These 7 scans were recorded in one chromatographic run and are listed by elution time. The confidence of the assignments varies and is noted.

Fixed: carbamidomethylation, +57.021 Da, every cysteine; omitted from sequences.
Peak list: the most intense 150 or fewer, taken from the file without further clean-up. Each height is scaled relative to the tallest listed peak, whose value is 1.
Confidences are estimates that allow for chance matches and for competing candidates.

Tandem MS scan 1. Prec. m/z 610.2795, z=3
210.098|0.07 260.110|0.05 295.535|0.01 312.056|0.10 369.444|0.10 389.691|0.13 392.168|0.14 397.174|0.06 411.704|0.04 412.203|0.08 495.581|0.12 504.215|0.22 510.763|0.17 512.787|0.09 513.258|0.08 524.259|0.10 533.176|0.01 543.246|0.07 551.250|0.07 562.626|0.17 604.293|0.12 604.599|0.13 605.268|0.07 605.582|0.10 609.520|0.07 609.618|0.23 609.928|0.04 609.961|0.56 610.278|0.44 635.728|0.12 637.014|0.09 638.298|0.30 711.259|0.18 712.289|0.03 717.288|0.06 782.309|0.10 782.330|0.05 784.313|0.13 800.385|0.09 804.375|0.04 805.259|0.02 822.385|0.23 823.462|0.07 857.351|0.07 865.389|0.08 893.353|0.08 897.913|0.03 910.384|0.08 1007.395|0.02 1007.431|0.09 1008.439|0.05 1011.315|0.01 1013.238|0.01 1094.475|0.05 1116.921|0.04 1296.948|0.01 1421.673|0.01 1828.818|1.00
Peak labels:
551.250 → y5
782.309 → y7
910.384 → y8
1007.431 → y9
504.215 → y9 2+
1094.475 → y10
638.298 → b5
822.385 → b7
411.704 → b7 2+
524.259 → b9 2+
210.098 → y4-NH3 2+
893.353 → y8-NH3
717.288 → y13-NH3 2+
804.375 → b7-H2O
604.599 → precursor-NH3 3+
610.278 → precursor 3+
1828.818 → precursor
1008.439 → y9 iso1
Shortlist: {"IQHMQPSPQACN[Deamidated]SAMK": "good, 85%", "something unlisted": "speculative, 15%"}

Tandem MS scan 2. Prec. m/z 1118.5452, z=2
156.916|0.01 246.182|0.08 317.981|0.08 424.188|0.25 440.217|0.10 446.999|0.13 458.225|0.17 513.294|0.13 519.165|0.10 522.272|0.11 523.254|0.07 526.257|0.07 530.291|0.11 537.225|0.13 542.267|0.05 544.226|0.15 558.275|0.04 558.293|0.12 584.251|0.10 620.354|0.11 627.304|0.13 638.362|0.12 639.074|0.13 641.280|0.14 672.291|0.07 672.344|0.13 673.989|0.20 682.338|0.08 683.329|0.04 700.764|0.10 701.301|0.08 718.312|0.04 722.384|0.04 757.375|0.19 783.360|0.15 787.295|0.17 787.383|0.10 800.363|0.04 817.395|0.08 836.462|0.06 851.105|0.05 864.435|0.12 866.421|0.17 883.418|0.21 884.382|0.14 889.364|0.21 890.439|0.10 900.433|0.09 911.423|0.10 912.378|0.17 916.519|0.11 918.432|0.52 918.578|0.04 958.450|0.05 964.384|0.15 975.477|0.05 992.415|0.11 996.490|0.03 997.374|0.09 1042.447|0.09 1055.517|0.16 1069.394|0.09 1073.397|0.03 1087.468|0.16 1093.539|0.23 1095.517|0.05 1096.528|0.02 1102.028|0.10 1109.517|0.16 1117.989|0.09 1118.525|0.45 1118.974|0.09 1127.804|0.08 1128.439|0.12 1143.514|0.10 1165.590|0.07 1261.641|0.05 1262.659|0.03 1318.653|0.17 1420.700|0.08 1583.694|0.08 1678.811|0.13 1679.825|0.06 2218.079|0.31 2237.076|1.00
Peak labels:
246.182 → y2
638.362 → y5
836.462 → y7
996.490 → y8
1093.539 → y9
1261.641 → y11
1318.653 → y12
1678.811 → y15
558.293 → b5
718.312 → b6
817.395 → b7
918.432 → b8
975.477 → b9
620.354 → y5-H2O
722.384 → y6-NH3
701.301 → b6-NH3
800.363 → b7-NH3
900.433 → b8-H2O
958.450 → b9-NH3
1109.517 → precursor-H2O 2+
584.251 → internal PCPTQ
1679.825 → y15 iso1
Shortlist: {"QTQTVCVTGPAPCPTQTYVK": "firm, 98%"}

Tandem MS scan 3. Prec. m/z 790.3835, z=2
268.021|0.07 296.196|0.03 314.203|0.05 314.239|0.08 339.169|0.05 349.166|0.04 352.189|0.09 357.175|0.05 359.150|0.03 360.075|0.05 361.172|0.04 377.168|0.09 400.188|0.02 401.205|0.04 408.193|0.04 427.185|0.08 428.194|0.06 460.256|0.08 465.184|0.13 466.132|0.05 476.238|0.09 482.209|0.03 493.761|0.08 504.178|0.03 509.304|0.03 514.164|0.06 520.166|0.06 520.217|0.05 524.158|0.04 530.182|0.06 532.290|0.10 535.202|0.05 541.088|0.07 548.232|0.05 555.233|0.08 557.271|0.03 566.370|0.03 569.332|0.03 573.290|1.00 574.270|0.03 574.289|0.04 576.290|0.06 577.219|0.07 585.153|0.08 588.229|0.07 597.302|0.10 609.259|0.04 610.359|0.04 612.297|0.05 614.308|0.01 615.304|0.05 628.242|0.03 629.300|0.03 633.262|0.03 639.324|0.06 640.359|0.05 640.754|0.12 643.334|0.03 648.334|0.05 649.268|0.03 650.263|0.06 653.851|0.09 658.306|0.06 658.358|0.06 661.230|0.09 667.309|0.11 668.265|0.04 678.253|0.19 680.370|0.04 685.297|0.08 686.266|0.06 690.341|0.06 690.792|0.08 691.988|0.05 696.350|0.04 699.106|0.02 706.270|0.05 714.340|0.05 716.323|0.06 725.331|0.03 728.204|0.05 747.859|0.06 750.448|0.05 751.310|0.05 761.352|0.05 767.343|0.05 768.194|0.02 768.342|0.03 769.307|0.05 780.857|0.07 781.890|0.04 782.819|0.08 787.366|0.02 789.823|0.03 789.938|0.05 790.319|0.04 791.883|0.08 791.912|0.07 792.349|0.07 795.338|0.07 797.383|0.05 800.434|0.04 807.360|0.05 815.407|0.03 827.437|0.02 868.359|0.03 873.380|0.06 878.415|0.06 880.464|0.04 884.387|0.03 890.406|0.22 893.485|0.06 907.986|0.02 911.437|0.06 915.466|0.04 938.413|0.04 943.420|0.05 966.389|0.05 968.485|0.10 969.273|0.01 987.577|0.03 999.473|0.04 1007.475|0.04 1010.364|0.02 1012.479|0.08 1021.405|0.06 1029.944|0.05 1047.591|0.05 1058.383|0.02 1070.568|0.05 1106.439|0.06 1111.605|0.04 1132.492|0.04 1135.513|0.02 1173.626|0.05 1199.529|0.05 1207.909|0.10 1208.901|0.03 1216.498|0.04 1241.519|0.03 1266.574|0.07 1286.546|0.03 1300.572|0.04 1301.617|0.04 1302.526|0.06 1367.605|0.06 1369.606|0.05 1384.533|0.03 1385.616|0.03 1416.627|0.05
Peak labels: no ion series assigned
Shortlist: no peptide assigned

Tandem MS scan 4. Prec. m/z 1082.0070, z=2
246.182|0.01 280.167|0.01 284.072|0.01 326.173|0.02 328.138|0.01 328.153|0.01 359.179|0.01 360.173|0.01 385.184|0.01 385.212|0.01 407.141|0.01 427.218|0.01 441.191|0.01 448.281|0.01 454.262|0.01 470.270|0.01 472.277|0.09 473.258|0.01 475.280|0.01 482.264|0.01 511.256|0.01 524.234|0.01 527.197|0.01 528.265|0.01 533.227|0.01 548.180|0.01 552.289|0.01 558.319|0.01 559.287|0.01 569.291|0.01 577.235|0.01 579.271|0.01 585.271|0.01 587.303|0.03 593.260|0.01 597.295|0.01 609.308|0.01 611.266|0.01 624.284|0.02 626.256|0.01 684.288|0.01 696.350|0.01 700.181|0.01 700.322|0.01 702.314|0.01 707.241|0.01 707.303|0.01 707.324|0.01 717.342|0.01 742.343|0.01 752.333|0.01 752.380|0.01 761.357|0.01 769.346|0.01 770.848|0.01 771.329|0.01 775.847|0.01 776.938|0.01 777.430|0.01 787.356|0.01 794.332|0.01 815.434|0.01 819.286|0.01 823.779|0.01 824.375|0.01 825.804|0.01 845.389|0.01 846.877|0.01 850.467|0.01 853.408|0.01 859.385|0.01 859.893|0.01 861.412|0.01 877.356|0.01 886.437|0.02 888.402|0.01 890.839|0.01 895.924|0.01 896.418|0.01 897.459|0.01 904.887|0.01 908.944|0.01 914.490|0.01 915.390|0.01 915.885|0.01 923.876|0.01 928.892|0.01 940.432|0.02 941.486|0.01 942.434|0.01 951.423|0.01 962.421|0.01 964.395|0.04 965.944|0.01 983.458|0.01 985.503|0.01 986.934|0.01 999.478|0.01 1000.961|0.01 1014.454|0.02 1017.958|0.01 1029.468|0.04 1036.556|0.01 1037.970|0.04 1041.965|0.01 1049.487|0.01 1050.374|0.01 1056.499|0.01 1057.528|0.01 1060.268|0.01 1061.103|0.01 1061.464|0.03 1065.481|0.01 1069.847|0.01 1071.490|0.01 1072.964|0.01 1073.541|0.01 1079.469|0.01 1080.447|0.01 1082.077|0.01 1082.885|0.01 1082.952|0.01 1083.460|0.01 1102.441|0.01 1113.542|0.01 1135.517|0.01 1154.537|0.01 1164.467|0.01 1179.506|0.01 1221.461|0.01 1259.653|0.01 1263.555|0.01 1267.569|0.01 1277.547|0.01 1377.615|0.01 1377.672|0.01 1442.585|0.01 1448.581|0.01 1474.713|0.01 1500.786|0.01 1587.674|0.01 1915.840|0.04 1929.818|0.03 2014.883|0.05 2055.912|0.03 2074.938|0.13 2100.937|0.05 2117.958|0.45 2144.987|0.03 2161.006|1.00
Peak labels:
246.182 → y2
472.277 → y4
587.303 → y5
877.356 → y7
964.395 → y8
1277.547 → y11
328.153 → b3
427.218 → b4
528.265 → b5
787.356 → b7
886.437 → b8
985.503 → b9
454.262 → y4-H2O
569.291 → y5-H2O
769.346 → b7-H2O
Shortlist: {"TPEVTCVVVDVSHEDPEVK with an aluminium ion in place of three protons (+23.958 Da) (unlocalised)": "tentative, 40%", "something unlisted": "tentative, 60%"}

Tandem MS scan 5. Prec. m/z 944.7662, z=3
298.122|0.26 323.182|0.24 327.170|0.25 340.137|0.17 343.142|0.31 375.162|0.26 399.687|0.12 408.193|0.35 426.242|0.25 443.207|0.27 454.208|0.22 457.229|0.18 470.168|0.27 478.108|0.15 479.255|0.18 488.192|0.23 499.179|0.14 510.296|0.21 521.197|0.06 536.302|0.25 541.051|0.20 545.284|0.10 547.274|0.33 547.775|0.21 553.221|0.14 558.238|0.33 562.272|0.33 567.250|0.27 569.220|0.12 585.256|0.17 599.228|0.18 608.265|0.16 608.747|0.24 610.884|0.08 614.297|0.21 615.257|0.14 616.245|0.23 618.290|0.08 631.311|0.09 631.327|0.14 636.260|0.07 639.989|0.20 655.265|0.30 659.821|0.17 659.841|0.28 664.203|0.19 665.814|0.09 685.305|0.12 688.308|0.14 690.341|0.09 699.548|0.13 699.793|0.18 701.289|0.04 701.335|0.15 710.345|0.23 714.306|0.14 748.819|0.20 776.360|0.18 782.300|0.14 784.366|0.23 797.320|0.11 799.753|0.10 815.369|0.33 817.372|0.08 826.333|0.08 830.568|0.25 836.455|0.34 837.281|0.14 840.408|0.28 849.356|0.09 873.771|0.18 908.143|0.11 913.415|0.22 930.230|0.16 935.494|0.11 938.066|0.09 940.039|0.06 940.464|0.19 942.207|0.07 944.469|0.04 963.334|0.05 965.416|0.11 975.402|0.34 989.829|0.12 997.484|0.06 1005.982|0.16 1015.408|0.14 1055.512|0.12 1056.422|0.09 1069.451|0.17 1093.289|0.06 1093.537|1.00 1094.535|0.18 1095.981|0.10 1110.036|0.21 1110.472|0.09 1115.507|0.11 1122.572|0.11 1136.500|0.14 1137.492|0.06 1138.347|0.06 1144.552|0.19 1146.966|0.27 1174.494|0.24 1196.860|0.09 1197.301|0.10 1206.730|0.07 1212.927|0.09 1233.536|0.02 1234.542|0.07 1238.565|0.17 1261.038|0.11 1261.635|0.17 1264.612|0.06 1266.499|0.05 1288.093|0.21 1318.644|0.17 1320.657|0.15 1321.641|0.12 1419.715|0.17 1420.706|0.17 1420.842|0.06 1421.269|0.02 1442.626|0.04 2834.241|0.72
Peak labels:
510.296 → y4
836.455 → y7
1093.537 → y9
547.274 → y9 2+
1261.635 → y11
631.311 → y11 2+
1318.644 → y12
659.821 → y12 2+
1419.715 → y13
710.345 → y13 2+
1110.036 → y20 2+
1238.565 → y22 2+
1288.093 → y23 2+
454.208 → b4
826.333 → b7
701.335 → y13-H2O 2+
1136.500 → b10-H2O
470.168 → internal PCQ[Ammonia-loss]T
690.341 → internal PTQTYV
547.775 → y9 2+ iso1
1094.535 → y9 iso1
1420.706 → y13 iso1
Shortlist: {"CPVPCQ[Ammonia-loss]TQTVCVTGPAPCPTQTYVK": "speculative, 20%", "CPVPCQTQ[Ammonia-loss]TVCVTGPAPCPTQTYVK": "speculative, 20%", "something unlisted": "tentative, 60%"}
The peaks do not settle the modification site.

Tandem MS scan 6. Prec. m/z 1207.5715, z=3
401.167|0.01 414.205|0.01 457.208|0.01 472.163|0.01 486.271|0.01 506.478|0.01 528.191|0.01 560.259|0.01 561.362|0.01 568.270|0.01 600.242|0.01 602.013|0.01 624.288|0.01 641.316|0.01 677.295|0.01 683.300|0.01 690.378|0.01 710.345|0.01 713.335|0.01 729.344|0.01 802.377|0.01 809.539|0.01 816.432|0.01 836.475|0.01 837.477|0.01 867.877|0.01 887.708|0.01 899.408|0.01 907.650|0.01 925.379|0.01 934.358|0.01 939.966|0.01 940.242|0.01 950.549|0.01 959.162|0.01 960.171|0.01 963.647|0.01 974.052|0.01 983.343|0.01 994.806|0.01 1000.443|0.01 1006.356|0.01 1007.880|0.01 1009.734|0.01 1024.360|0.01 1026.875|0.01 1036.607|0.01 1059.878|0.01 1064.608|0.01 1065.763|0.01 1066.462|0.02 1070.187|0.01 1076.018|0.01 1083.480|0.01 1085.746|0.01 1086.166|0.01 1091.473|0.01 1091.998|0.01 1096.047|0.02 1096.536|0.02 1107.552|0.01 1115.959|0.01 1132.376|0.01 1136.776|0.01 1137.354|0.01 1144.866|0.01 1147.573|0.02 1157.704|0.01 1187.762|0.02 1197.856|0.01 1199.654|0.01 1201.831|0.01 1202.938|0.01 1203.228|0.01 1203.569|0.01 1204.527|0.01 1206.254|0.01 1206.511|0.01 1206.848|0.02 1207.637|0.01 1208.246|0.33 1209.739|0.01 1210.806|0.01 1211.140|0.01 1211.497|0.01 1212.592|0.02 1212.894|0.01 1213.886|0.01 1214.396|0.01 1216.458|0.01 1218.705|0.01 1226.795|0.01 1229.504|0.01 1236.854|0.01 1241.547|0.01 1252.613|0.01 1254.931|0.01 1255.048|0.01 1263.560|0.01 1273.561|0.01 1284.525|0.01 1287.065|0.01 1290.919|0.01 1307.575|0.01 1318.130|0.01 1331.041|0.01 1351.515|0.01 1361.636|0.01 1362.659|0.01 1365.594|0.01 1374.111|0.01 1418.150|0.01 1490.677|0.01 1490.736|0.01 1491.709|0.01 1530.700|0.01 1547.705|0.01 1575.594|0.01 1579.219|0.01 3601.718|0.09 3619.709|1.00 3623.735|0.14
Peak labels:
561.362 → y5
836.475 → y8
1036.607 → y10
1199.654 → y11
1096.047 → y20 2+
1418.150 → y26 2+
641.316 → b6
899.408 → b9
1530.700 → b15
624.288 → b6-NH3
710.345 → b7-H2O
3619.709 → precursor
837.477 → y8 iso1
Shortlist: {"VDNALQSGNSQESVTEQDSKDSTYSLSSTLTLSK selected as M+1": "speculative, 20%", "VDN[Deamidated]ALQSGNSQESVTEQDSKDSTYSLSSTLTLSK": "speculative, 15%", "VDNALQSGN[Deamidated]SQESVTEQDSKDSTYSLSSTLTLSK": "speculative, 10%", "VDNALQ[Deamidated]SGNSQESVTEQDSKDSTYSLSSTLTLSK": "speculative, 10%", "something unlisted": "tentative, 45%"}

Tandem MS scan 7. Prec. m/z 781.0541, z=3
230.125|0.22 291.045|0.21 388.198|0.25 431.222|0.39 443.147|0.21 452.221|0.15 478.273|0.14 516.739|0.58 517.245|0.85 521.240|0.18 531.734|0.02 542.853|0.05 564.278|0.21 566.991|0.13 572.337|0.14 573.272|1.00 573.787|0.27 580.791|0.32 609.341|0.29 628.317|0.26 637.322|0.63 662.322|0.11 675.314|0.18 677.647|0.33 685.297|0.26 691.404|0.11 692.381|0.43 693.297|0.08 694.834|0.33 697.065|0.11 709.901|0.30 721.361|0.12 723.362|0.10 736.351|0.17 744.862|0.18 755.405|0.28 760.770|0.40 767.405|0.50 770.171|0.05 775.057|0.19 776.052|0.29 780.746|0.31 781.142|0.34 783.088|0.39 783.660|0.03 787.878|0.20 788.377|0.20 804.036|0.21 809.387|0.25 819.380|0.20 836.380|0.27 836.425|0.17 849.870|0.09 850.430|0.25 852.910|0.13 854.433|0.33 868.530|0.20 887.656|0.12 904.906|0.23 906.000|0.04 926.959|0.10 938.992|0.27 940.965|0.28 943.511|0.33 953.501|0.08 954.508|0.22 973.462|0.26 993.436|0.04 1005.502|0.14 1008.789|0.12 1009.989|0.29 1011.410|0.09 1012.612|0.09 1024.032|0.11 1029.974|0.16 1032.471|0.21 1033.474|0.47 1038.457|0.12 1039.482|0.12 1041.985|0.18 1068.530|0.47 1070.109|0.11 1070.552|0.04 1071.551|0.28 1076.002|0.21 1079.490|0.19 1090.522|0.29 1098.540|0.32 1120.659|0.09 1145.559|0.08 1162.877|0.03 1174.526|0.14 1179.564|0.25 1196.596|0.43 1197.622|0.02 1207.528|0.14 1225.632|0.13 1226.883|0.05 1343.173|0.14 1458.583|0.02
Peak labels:
609.341 → y4
767.405 → y6
854.433 → y7
953.501 → y8
1068.530 → y9
1196.596 → y10
572.337 → b5
452.221 → b8 2+
1032.471 → b9
516.739 → b9 2+
1145.559 → b10
573.272 → b10 2+
637.322 → b11 2+
694.834 → b12 2+
787.878 → b14 2+
692.381 → y5-H2O
836.425 → y7-H2O
1179.564 → y10-NH3
564.278 → b10-H2O 2+
628.317 → b11-H2O 2+
775.057 → precursor-H2O 3+
788.377 → b14 2+ iso1
Shortlist: {"HHLLASDEEIQDVSGTWYLK": "good, 90%"}

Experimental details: Protease for the digest: trypsin. The experiment used Q Exactive as its mass spectrometer.